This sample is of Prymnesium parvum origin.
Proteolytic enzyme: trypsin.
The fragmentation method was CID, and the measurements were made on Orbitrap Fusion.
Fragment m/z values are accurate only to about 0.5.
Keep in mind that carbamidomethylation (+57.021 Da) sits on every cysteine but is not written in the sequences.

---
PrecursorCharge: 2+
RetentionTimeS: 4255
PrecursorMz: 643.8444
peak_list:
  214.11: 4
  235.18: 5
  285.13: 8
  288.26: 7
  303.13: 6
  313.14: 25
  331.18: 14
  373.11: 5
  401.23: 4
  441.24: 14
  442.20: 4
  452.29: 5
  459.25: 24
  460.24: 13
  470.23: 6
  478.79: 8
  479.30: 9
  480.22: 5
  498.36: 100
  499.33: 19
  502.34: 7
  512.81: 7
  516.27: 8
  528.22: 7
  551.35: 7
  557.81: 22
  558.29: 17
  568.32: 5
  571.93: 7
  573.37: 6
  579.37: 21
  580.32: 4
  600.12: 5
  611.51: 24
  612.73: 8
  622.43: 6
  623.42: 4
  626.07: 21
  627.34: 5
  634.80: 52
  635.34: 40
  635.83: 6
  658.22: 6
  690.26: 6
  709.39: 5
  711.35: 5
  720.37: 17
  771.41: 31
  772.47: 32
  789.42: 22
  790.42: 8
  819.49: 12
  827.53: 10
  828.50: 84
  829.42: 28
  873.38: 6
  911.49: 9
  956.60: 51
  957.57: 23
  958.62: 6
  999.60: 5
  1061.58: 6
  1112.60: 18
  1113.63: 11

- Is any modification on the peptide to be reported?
  No, none to report.

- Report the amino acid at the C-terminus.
  R = arginine.

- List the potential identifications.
  SGSVQGCLPIIR
How sure: 99%
Also possible: n/a

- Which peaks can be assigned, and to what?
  [(214.11, "b3-H2O"), (288.26, "y2"), (303.13, "a4"), (313.14, "b4-H2O"), (331.18, "b4"), (401.23, "y3"), (441.24, "b5-H2O"), (459.25, "b5"), (478.79, "y8 2+"), (498.36, "y4"), (499.33, "y4 iso1"), (516.27, "b6"), (571.93, "y10 2+"), (611.51, "y5"), (634.80, "p-H2O 2+"), (658.22, "b7-H2O"), (771.41, "y6"), (789.42, "b8"), (790.42, "b8 iso1"), (828.50, "y7"), (829.42, "y7 iso1"), (956.60, "y8"), (957.57, "y8 iso1"), (999.60, "b10"), (1112.60, "b11"), (1113.63, "b11 iso1")]

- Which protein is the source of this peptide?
  Uncharacterized protein (AB1Y20_020175, A0AB34JST7), residues 42 to 53.

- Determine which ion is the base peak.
  m/z 498.36 is assigned as y4, that is, the last 4 residues (PIIR), charge 1+.

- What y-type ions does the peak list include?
  y2, y3, y4, y5, y6, y7, y8 and y10.